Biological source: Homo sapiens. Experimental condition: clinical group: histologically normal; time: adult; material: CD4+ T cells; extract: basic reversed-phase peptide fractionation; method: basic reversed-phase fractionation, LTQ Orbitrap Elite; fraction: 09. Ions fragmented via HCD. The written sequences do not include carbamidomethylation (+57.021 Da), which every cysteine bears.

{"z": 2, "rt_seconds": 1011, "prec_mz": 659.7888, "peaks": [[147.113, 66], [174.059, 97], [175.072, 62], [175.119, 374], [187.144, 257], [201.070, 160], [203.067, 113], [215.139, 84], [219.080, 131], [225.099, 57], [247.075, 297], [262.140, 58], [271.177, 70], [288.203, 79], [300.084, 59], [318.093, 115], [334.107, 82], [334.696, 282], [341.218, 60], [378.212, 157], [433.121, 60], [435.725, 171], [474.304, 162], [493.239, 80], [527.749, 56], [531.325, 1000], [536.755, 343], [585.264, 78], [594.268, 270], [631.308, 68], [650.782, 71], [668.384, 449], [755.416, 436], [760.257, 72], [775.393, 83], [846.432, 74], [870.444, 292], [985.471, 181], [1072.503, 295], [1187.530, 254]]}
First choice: MDSDDSHGSVLR, 99%
Mods: none; Theoretical neutral mass: 1317.5619 Da; Matched intensity: 85%; Cleavages seen: 10 of 11; Source protein: ATP-dependent (S)-NAD(P)H-hydrate dehydratase (NAXD, Q8IW45); Observed mass: 1317.563 Da; Order not fixed by the main ion series: S9-V10
Peak identities: 531.325 is y5, 668.384 is y6, 755.416 is y7, 175.119 is y1, 536.755 is y10++, 247.075 is b2, 1072.503 is y10, 870.444 is y8, 334.696 is y6++, 594.268 is y11++, 1187.530 is y11, 985.471 is y9, 435.725 is y8++, 474.304 is y4, 378.212 is y7++, 219.080 is a2, 318.093 is int. DSD, 203.067 is int. DS, 334.107 is b3, 493.239 is y9++, 288.203 is y2, 585.264 is y11-H2O++, 650.782 is prec-H2O++, 271.177 is y2-NH3, 175.072 is int. DS-CO, 433.121 is int. DSDD, 300.084 is int. DSD-H2O, 225.099 is int. SH, 527.749 is y10-H2O++